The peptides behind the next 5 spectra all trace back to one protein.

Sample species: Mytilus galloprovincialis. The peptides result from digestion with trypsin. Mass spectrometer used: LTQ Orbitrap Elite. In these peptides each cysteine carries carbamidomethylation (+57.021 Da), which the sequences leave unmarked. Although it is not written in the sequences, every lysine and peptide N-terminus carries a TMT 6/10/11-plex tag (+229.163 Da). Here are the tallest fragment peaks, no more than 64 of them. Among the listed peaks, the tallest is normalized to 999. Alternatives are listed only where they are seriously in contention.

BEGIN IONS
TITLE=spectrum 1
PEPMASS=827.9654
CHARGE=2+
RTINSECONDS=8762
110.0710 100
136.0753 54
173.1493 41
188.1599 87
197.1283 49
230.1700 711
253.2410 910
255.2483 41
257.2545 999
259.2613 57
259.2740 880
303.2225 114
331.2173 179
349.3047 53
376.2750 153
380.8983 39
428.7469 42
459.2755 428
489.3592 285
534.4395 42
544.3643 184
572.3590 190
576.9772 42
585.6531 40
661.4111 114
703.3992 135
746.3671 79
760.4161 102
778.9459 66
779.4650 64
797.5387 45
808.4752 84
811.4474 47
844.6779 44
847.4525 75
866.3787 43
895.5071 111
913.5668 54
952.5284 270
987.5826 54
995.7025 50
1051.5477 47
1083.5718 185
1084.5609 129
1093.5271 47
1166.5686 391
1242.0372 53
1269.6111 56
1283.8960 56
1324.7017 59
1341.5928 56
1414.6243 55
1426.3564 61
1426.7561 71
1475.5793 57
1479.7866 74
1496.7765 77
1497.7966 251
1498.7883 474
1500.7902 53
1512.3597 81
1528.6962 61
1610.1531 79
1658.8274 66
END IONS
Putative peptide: TQIMGSFGDLK
Posterior probability: 99%
Close rivals: none found
Fragment assignments:
whole tag	230.1700
b2	459.2755
b9	1166.5686
y2	489.3592
y7	952.5284
b3	572.3590
y8	1083.5718
a3	544.3643
b1	331.2173
y1	376.2750
b4	703.3992
a1	303.2225
y4	661.4111
y6	895.5071
b5	760.4161
y5	808.4752
b6	847.4525
y10	1324.7017
b8	1051.5477

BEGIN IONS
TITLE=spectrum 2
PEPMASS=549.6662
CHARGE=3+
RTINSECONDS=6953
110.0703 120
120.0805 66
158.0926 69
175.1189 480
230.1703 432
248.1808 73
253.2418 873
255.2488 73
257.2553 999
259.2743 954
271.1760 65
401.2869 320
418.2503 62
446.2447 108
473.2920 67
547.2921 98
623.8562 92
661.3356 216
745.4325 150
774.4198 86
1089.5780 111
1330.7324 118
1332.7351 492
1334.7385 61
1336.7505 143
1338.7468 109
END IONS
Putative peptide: SETNIKDLLR
Posterior probability: 99%
Close rivals: none found
Fragment assignments:
y1	175.1189
whole tag	230.1703
y3	401.2869
b4	661.3356
b2	446.2447
b3	547.2921
b7(2+)	623.8562
b5	774.4198
y1-17	158.0926
y2-17	271.1760
a2	418.2503

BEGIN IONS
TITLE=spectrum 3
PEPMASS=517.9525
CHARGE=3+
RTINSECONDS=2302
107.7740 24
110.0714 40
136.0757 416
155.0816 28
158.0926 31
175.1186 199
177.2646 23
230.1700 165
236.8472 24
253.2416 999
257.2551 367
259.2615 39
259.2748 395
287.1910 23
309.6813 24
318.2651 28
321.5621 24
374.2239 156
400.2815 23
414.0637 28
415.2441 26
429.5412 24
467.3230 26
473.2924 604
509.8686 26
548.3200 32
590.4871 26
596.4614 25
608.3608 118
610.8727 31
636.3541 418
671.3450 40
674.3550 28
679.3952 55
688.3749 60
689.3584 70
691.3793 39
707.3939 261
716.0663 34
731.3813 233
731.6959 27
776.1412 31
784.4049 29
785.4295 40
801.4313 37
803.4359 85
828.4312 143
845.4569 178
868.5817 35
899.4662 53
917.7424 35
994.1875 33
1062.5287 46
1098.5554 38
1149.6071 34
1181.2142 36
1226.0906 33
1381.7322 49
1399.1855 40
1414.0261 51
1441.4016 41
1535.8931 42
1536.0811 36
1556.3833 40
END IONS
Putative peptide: GSVYAPGGTTTRR
Posterior probability: 99%
Close rivals: none found
Fragment assignments:
b3	473.2924
b4	636.3541
imm Y	136.0757
b5	707.3939
y7-17	731.3813
y1	175.1186
y8	845.4569
whole tag	230.1700
b2	374.2239
y8-17	828.4312
a4	608.3608
b12(2+)	689.3584
a5	679.3952
y9-17	899.4662
y10-17	1062.5287
y6	691.3793
y1-17	158.0926
int(PG)	155.0816
y6-17	674.3550
y3-17	415.2441
b1	287.1910

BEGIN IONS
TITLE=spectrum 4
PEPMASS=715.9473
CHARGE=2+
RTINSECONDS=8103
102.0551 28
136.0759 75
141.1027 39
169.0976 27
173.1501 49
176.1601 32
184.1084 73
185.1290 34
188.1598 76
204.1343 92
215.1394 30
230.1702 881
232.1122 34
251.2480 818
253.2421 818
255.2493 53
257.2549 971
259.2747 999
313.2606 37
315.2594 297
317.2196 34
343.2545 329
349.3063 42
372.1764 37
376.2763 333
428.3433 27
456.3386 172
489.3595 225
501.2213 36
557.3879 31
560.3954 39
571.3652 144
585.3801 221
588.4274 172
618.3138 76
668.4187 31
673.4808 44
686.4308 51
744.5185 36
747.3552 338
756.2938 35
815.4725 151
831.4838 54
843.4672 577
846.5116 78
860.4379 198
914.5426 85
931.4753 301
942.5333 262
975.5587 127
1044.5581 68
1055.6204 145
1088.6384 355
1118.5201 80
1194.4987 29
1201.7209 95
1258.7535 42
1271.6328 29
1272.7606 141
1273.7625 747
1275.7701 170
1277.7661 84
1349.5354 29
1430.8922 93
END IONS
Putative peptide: ILEEEVIK
Posterior probability: 99%
Close rivals: none found
Fragment assignments:
whole tag	230.1702
b5	843.4672
y7	1088.6384
y1	376.2763
b1	343.2545
a1	315.2594
b6	942.5333
y2	489.3595
b3	585.3801
y3	588.4274
b2	456.3386
a5	815.4725
b7	1055.6204
y6	975.5587
prec	1430.8922
a6	914.5426
y5	846.5116
int(LEE)	372.1764
int(LEEE)	501.2213
a3	557.3879
imm E	102.0551
a2	428.3433

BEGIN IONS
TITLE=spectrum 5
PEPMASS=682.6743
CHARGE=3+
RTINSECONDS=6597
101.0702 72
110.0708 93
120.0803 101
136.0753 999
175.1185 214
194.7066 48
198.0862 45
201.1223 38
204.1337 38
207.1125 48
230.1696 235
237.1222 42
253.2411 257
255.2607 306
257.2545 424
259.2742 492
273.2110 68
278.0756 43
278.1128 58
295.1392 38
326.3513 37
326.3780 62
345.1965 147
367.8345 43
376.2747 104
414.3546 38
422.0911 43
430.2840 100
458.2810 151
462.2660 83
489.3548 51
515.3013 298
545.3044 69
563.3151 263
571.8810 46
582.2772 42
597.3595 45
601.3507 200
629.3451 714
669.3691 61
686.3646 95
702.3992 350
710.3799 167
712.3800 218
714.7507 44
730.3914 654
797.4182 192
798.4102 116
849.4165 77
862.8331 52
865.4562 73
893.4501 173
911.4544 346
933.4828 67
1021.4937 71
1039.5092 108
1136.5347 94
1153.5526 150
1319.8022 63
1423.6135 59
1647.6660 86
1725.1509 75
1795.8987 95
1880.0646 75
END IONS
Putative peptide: DIGNTYNQNSFTSTVR
Posterior probability: 99%
Close rivals: none found
Fragment assignments:
imm Y	136.0753
b4	629.3451
b5	730.3914
a5	702.3992
y8	911.4544
b3	515.3013
y5	563.3151
whole tag	230.1696
b5-18	712.3800
y1	175.1185
a4	601.3507
y7	797.4182
b6	893.4501
y6	710.3799
b2	458.2810
y10	1153.5526
b1	345.1965
y9	1039.5092
imm F	120.0803
a2	430.2840
y10-17	1136.5347
y4	462.2660
a6	865.4562
imm Q	101.0702
y9-18	1021.4937
y5-18	545.3044
int(YN)	278.1128
int(TV)	201.1223

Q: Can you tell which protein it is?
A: IF rod domain-containing protein (MGAL_10B045472, A0A8B6FYZ0).

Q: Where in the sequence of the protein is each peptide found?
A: DIGNTYNQNSFTSTVR (84-99), ILEEEVIK (141-148), SETNIKDLLR (313-322), TQIMGSFGDLK (369-379), GSVYAPGGTTTRR (502-514).

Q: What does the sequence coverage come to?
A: They cover 58 of 519 residues (11%).